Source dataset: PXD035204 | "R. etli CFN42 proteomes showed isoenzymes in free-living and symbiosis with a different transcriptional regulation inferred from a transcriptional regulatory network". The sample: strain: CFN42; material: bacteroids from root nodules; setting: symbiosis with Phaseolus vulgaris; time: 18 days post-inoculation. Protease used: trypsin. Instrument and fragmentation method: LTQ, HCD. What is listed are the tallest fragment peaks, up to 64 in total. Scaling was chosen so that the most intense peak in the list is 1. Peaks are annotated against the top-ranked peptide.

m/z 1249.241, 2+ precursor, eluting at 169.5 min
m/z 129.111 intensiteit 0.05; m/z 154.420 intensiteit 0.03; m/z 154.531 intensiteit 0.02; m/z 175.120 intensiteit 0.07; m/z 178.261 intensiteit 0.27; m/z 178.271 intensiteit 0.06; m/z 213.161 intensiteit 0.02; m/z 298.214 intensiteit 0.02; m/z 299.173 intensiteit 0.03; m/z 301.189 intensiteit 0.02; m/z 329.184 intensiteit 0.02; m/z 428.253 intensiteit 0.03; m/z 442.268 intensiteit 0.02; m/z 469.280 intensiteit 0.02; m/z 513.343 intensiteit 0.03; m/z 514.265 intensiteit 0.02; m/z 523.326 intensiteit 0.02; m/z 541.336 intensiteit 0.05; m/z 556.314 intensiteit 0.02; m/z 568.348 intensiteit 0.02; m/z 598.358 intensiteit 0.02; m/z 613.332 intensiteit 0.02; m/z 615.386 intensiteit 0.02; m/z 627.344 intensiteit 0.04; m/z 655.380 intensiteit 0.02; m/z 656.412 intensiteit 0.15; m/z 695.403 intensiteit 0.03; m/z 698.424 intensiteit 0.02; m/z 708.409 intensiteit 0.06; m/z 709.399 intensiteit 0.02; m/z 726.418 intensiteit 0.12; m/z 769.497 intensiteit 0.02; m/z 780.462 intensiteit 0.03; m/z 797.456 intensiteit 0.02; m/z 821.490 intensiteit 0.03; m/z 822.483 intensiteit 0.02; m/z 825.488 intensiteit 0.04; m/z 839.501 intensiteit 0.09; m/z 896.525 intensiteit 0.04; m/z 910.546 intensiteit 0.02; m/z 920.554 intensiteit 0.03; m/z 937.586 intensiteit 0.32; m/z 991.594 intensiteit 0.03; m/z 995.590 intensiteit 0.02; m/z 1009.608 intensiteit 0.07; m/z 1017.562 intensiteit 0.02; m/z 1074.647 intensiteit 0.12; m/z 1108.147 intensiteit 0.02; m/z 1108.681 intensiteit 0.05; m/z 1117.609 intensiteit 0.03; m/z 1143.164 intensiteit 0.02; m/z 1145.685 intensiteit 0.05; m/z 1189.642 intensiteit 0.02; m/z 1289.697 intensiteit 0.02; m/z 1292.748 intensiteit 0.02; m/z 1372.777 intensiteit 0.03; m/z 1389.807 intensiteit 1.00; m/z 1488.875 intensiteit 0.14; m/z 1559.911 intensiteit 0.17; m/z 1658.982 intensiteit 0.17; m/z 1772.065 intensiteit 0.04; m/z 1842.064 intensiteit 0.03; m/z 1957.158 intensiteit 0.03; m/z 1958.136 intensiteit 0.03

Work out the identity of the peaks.
y1 +R: 175.12
y6: 656.41
y7 +L: 769.50
y9 +PA: 937.59
y10 +H: 1074.65
y11 +A: 1145.69
y12 +F: 1292.75
y13 +P: 1389.81
y13 2+: 695.40
y14 +V: 1488.88
y15 +A: 1559.91
y15 2+: 780.46
y16 +V: 1658.98
y17 +I: 1772.07
y19 +GQ: 1957.16
y23 2+: 1143.16
b2 +LV: 213.16
b5 +ASG: 428.25
b6 +I: 541.34
b7 +G: 598.36
b8 +Q: 726.42
b9 +I: 839.50
b11 +VA: 1009.61
b12 +V: 1108.68
b19: 1842.06
y13-NH3: 1372.78
b6-H2O: 523.33
b8-H2O: 708.41
b9-H2O: 821.49
b9-NH3: 822.48
b10-H2O: 920.55
b11-H2O: 991.59
a6: 513.34
a8: 698.42
int(IGQ): 299.17
int(ASGI): 329.18

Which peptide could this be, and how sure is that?
LVASGIGQIVAVPFAHPALPVSVVR, secure